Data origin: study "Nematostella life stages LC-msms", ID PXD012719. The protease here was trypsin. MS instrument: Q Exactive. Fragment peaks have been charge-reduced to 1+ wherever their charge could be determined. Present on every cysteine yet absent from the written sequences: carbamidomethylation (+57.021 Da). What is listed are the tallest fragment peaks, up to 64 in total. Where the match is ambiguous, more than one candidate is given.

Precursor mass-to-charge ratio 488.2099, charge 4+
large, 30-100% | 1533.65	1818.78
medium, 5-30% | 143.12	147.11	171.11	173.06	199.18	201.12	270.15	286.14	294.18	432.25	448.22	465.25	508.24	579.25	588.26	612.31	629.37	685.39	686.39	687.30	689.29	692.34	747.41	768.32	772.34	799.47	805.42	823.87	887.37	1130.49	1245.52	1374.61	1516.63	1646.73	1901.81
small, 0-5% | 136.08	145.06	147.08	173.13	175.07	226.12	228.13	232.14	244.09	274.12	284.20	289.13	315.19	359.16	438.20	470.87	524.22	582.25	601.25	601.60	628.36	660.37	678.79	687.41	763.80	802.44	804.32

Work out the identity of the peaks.
y1 at 147.11; y2 at 294.18; y4 at 465.25; y5 at 612.31; y6 at 772.34; y7 at 887.37; y8²⁺ at 508.24; y9 at 1130.49; y10 at 1245.52; y12 at 1533.65; y13 at 1646.73; y13²⁺ at 823.87; y15 at 1818.78; y4-NH3 at 448.22; y11-NH3²⁺ at 678.79; y12-NH3 at 1516.63; internal GD-CO at 145.06; internal GD at 173.06; internal LC at 274.12; internal GDL at 286.14; internal CK at 289.13; internal KDD at 359.16

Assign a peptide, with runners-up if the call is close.
MGDLCKDDKDCFGNFK
P(correct): 99%

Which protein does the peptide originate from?
WAP domain-containing protein (NEMVEDRAFT_v1g113727, A7SCV5), residues 297 to 312.

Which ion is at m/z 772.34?
That's y6 at m/z 772.34, in other words the last 6 residues (CFGNFK), charge 1+.

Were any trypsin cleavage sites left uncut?
Yes: after K6 and K9 (2 in all).